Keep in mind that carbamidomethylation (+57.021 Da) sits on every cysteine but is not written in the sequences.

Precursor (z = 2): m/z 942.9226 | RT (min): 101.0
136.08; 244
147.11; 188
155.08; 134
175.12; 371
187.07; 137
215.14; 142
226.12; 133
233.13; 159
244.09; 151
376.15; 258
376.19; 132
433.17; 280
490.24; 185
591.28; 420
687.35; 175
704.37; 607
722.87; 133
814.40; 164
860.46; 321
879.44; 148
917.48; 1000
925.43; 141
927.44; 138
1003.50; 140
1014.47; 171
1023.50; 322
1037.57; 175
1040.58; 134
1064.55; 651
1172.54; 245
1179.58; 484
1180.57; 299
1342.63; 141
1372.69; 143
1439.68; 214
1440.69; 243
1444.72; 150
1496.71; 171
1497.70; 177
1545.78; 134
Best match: SDGEGPYDFGGVLTNSNR (confidence 99%)
Modifications: none
Formula: C79H117N23O31
Monoisotopic mass: 1883.8286 Da
Precursor error: +1.1 ppm
Intensity explained: 68%
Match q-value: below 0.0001
Organism: Mus musculus
Explained peaks: Imm-Y at 136.08 | int GP at 155.08 | y1 at 175.12 | int GE at 187.07 | int LT at 215.14 | int GEG at 244.09 | int PYD at 376.15 | y3 at 376.19 | int GPYD at 433.17 | y4 at 490.24 | y5 at 591.28 | y6-NH3 at 687.35 | y6 at 704.37 | y8 at 860.46 | y9 at 917.48 | y10 at 1064.55 | y11 at 1179.58 | y12 at 1342.63 | y13 at 1439.68 | y13 M+1 at 1440.69 | y14 at 1496.71 | y14 M+1 at 1497.70

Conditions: The sample was obtained from Mus musculus. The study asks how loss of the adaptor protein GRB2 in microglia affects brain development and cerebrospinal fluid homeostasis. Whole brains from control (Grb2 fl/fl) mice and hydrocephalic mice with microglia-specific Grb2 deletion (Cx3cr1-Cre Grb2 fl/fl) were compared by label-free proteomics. The sample: material: whole brain; genotype: wild type (Grb2 fl/fl control). Digest: trypsin. Note that the data were acquired on Q Exactive Plus with HCD fragmentation.